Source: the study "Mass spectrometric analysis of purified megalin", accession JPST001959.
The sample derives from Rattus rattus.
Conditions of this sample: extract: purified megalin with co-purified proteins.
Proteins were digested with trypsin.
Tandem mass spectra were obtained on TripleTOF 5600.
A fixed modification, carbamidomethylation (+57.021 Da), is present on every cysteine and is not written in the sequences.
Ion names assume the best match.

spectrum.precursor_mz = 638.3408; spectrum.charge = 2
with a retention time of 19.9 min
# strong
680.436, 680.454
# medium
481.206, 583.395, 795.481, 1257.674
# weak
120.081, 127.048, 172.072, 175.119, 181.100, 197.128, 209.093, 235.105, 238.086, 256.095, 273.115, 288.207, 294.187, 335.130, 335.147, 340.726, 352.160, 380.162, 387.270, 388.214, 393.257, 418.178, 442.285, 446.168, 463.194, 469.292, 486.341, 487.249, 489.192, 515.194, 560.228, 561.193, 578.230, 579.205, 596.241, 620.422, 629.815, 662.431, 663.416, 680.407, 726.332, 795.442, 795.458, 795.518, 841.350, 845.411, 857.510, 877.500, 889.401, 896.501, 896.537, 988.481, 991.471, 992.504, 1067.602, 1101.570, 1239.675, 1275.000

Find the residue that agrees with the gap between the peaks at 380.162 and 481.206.
Here the gap is 101.044, a match for threonine (T) with its residue mass of 101.048.

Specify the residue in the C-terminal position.
Arginine (R).

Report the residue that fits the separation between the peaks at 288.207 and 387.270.
They sit 99.063 apart, and that matches valine (V) (residue mass 99.068).

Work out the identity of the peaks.
mz,ion
172.07,int(GN)
175.12,y1
181.10,a2
197.13,int(PV)
209.09,b2
288.21,y2
340.73,y6(2+)
380.16,b4
387.27,y3
463.19,b5-18
481.21,b5
486.34,y4
578.23,b6-18
579.21,b6-17
583.40,y5
596.24,b6
629.82,parent-17(2+)
663.42,y6-17
680.45,y6
795.48,y7
889.40,b9
896.54,y8
988.48,b10
1067.60,y10
1101.57,b11

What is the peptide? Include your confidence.
(pyro)-QPGNTDPPVVIR - high

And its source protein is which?
Low-density lipoprotein receptor-related protein 2 (Lrp2, P98158, Rattus norvegicus), residues 2307 to 2318; number of other genes with the same peptide: 1.

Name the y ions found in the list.
y1, y2, y3, y4, y5, y6, y7, y8 and y10.

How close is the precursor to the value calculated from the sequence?
Calculation gives m/z 638.3382, hence an error of +4.0 ppm.

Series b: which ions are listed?
b2, b4, b5, b6, b9, b10 and b11.